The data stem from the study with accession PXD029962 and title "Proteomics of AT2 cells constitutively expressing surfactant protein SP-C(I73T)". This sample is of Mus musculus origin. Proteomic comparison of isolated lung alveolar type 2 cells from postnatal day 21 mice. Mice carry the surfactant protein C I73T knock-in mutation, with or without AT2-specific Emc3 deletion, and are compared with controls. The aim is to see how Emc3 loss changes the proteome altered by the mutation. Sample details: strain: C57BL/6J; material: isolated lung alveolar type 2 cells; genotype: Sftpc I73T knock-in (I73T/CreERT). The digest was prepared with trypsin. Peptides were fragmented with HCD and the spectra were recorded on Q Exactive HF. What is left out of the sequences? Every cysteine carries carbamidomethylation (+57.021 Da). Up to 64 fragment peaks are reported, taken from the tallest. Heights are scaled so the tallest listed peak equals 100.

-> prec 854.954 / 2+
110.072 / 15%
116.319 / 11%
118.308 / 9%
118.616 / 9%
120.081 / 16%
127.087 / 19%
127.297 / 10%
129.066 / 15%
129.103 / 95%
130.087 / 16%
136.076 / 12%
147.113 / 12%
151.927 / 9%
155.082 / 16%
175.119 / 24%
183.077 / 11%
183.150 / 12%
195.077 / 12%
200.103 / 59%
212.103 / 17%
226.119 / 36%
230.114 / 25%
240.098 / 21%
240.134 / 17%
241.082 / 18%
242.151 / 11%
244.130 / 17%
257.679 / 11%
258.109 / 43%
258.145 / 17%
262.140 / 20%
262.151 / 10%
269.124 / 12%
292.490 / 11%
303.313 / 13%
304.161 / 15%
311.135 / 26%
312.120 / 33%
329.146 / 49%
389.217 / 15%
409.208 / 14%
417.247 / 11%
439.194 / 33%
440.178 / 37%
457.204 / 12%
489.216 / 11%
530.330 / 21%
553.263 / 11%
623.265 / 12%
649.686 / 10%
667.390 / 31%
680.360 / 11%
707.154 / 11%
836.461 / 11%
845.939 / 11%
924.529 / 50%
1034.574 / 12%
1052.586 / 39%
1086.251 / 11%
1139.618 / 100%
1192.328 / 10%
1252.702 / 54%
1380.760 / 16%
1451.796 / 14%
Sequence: QEAQLSQASVHLLER [0.99]
Modifications: none | Elemental formula: C72H121N23O25 | Theoretical neutral mass: 1707.8904 Da | Intensity explained: 60% | Cleavages seen: 11 of 14 | Residues the ladder does not order: Q1-E2, A8-V10
Labelled peaks: y_10+ at 1139.618, int. AQ at 200.103, y_11+ at 1252.702, y_8+ at 924.529, b_3+ at 329.146, b_2+ at 258.109, y_9+ at 1052.586, b_4-NH3+ at 440.178, b_4-H2O+ at 439.194, b_3-NH3+ at 312.120, y_5+ at 667.390, b_3-H2O+ at 311.135, a_2+ at 230.114, y_1+ at 175.119, b_2-H2O+ at 240.098, y_4+ at 530.330, b_2-NH3+ at 241.082, int. ASV at 258.145, int. ASV-H2O at 240.134, y_12+ at 1380.760, H immonium at 110.072, y_2+ at 304.161, y_13+ at 1451.796, b_4+ at 457.204, y_9-H2O+ at 1034.574, int. QL at 242.151, b_5-NH3+ at 553.263, y_3+ at 417.247, y_7-NH3+ at 836.461